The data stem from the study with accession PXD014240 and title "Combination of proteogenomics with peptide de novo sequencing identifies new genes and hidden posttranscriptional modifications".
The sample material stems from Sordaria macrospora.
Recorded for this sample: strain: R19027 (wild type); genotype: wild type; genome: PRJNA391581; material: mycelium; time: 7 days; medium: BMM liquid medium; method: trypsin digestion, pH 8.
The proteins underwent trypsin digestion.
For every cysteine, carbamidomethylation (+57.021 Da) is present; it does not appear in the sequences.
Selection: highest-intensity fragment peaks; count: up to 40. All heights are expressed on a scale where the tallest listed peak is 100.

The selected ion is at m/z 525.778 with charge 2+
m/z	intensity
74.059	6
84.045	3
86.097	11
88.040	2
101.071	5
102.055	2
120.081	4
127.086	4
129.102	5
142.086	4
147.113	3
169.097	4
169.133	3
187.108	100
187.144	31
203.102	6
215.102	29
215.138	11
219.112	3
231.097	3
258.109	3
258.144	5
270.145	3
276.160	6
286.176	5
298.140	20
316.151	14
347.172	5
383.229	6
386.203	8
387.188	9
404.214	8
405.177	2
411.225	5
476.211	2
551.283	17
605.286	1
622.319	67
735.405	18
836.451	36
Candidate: DVTIAFQEK
Reliability: 99%
Modifications: none | Formula: C47H75N11O16 | Theoretical neutral mass: 1049.5393 Da | Explained intensity: 92% | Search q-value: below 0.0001
Annotation: y1 (147.113), y3 (404.214), y4 (551.283), y5 (622.319), y6 (735.405), y7 (836.451), b2 (215.102), b3 (316.151), y1-H2O (129.102), y2-H2O (258.144), y3-H2O (386.203), y3-NH3 (387.188), b3-H2O (298.140), b4-H2O (411.225), a1 (88.040), a2 (187.108), int. TI-CO (187.144), int. TI (215.138), int. AF (219.112), int. QE (258.109), int. TIA (286.176), int. AFQ (347.172), int. FQE (405.177), int. AFQE (476.211), imm. T (74.059), imm. E-H2O (84.045), imm. L/I (86.097), imm. Q (101.071), imm. E (102.055), imm. F (120.081)